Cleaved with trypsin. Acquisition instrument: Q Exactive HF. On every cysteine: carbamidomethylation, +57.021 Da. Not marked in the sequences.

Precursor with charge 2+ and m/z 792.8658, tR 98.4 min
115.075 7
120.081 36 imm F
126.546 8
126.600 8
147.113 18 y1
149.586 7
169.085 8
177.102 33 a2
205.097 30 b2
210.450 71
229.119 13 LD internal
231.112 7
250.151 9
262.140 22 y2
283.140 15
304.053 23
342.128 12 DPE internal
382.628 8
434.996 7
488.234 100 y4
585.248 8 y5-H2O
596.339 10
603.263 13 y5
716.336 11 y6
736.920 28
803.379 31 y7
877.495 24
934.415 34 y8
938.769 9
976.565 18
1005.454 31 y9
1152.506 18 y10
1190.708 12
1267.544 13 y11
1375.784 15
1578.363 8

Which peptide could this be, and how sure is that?
GFLDFAMSIDPEDK
Confidence in the match: almost certain, 99%
Could also be: n/a
Probable second peptide in the scan: IPGGATLVFEVELLK, charge 2, m/z 793.47; its peaks: 877.495 = y7, 976.565 = y8, 1190.708 = y10, 1375.784 = y13